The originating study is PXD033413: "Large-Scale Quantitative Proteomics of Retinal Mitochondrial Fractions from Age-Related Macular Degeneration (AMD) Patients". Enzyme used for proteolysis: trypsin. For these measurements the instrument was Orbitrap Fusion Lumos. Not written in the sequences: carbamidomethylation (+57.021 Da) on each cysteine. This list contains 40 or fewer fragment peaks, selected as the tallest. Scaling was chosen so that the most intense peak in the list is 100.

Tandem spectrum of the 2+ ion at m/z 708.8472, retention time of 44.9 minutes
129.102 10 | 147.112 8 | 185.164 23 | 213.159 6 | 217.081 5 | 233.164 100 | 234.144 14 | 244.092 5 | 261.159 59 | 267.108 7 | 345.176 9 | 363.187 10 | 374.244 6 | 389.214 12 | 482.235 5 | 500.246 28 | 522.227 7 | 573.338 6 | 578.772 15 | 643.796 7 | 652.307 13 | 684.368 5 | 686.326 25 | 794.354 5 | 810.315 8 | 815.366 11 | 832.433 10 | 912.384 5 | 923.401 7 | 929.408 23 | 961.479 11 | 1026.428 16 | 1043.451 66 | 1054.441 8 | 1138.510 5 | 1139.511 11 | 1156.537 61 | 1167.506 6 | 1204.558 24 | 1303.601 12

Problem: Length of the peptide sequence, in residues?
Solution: 11 residues in total.

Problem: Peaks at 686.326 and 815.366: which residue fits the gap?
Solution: They sit 129.040 apart, and that matches glutamate (E) (residue mass 129.043).

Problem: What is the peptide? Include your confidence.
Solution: {"IFINNEWHESK": "99%"}

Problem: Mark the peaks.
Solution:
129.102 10 y1-H2O | 147.112 8 y1 | 185.164 23 ? | 213.159 6 ? | 217.081 5 int ES | 233.164 100 a2 | 234.144 14 y2 | 244.092 5 int NE | 261.159 59 b2 | 267.108 7 int HE | 345.176 9 y3-H2O | 363.187 10 y3 | 374.244 6 b3 | 389.214 12 ? | 482.235 5 y4-H2O | 500.246 28 y4 | 522.227 7 y8^2 | 573.338 6 ? | 578.772 15 y9^2 | 643.796 7 y10-NH3^2 | 652.307 13 y10^2 | 684.368 5 ? | 686.326 25 y5 | 794.354 5 ? | 810.315 8 ? | 815.366 11 y6 | 832.433 10 ? | 912.384 5 y7-NH3 | 923.401 7 ? | 929.408 23 y7 | 961.479 11 ? | 1026.428 16 y8-NH3 | 1043.451 66 y8 | 1054.441 8 ? | 1138.510 5 ? | 1139.511 11 y9-NH3 | 1156.537 61 y9 | 1167.506 6 ? | 1204.558 24 ? | 1303.601 12 y10
Probably mixed in: VIDQEMQAIGGQK, 2+, precursor 708.86. Ions: b2 213.16, y4 389.21, y6 573.34, y8 832.43, y9 961.48, y11 1204.56